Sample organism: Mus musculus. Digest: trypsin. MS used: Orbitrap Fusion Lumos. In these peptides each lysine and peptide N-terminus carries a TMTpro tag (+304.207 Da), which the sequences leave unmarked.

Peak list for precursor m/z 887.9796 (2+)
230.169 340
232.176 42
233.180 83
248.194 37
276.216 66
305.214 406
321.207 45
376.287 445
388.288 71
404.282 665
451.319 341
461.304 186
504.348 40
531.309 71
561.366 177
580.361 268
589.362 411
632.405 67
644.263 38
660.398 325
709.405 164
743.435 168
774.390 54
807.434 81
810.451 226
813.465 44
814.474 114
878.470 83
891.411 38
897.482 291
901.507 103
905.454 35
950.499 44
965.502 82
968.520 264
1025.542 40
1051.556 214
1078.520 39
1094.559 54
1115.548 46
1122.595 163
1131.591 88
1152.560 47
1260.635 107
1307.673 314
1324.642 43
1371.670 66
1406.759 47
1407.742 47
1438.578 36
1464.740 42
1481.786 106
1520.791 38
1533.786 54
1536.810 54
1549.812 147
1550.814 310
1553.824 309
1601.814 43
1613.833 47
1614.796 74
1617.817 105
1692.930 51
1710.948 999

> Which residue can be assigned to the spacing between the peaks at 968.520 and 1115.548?
The residue mass of methionine (M) with oxidation is 147.035, which matches the gap of 147.028.

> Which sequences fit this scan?
VGQAM(+15.99)ASTEEK (confident)

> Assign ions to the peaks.
mz,ion
305.214,cleaved tag
376.287,a1
404.282,b1
451.319,y1
461.304,b2
561.366,a3
580.361,y2
589.362,b3
632.405,a4
660.398,b4
709.405,y3
743.435,b5-CH4SO
807.434,b5
810.451,y4
814.474,b6-CH4SO
878.470,b6
897.482,y5
901.507,b7-CH4SO
965.502,b7
968.520,y6
1051.556,y7-CH4SO
1115.548,y7
1122.595,y8-CH4SO
1131.591,b9-CH4SO
1260.635,b10-CH4SO
1307.673,y10-CH4SO
1324.642,b10
1371.670,y10

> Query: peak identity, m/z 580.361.
You are looking at y2 at m/z 580.361, which corresponds to the last 2 residues (EK), charge 1+.